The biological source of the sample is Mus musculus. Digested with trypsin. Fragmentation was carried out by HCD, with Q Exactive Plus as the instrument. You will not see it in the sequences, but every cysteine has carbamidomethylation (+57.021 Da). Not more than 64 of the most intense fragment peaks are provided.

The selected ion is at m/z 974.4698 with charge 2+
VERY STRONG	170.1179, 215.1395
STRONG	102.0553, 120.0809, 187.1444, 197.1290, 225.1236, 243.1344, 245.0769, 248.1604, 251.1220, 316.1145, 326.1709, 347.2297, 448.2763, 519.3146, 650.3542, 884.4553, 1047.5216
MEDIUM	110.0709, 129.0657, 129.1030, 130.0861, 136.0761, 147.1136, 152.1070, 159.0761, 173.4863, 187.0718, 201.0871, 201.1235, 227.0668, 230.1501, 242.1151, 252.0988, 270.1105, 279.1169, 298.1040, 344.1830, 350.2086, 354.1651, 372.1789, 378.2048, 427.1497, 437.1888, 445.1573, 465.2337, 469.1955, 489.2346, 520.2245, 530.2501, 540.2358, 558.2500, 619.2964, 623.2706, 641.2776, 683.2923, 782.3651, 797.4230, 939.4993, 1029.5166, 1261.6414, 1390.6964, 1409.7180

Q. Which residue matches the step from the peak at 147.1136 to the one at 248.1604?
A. The spacing of 101.0468 matches threonine (T), whose residue mass is 101.0477.

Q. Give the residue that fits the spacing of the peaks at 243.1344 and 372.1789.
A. The separation is 129.0445, consistent with glutamate (E) at residue mass 129.0426.

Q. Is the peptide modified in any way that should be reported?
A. Yes. Modification entry: hydroxyisobutyrylation on K7.

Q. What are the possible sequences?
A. {"EIEDAEK(+86.04)YSFMATVTK": "probable, 90%"}

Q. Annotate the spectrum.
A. a1 at 102.0553 | immonium F at 120.0809 | y1-H2O at 129.1030 | y1-NH3 at 130.0861 | immonium Y at 136.0761 | y1 at 147.1136 | int DA-CO at 159.0761 | int DA at 187.0718 | int AE at 201.0871 | int TV at 201.1235 | a2 at 215.1395 | b2-H2O at 225.1236 | int ED-H2O at 227.0668 | y2-H2O at 230.1501 | b2 at 243.1344 | int ED at 245.0769 | y2 at 248.1604 | int FM-CO at 251.1220 | int FM at 279.1169 | int EDA-H2O at 298.1040 | int EDA at 316.1145 | a3 at 344.1830 | y3 at 347.2297 | int K(+86.04)Y-CO at 350.2086 | b3-H2O at 354.1651 | b3 at 372.1789 | int K(+86.04)Y at 378.2048 | int SFMA at 437.1888 | int EDAE at 445.1573 | y4 at 448.2763 | int K(+86.04)YS at 465.2337 | b4-H2O at 469.1955 | y5 at 519.3146 | int DAEK(+86.04) at 530.2501 | b5-H2O at 540.2358 | b10-NH3++ at 641.2776 | y6 at 650.3542 | y7 at 797.4230 | y8 at 884.4553 | y9-H2O at 1029.5166 | y9 at 1047.5216 | y10 at 1261.6414 | y11 at 1390.6964

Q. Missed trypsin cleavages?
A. Count: 0.

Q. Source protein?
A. S-adenosylhomocysteine hydrolase-like protein 1 (Ahcyl1, Q80SW1), residues 21 to 36.

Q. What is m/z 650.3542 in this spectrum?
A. The identity of the m/z 650.3542 peak is y6: the last 6 residues (MATVTK), charge 1+.